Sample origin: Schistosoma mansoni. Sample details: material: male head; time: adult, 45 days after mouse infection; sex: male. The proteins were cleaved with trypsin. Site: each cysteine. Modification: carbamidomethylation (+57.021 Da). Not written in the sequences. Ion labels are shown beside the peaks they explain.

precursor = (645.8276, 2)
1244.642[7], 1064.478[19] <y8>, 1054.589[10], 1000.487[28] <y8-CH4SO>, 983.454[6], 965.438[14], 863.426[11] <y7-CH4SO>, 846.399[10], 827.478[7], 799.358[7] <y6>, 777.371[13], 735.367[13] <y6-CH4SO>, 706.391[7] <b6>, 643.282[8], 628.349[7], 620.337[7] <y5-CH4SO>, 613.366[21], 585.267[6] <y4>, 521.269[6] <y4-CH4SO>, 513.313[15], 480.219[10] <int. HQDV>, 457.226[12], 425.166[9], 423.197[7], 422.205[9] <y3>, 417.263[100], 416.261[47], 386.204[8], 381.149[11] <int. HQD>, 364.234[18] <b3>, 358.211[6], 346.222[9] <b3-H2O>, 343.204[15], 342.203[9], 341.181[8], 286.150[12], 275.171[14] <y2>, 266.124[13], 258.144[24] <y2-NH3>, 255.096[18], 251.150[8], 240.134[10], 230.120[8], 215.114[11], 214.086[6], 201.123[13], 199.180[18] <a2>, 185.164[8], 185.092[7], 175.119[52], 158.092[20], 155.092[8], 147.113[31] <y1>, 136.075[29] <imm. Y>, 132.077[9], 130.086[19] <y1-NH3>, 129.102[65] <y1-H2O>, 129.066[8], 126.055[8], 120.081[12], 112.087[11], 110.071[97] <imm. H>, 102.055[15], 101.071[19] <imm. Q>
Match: LIHQDVYM(+15.99)QK - secure
Modified residues: oxidation on M8
Calculated mass: 1289.6438 Da
Explained intensity: 45%
Source protein: Eukaryotic translation initiation factor 3 subunit 5 (M67 family) (A0A3Q0KI52)
Protein's organism: Schistosoma mansoni
Order taken from the database: D5-V6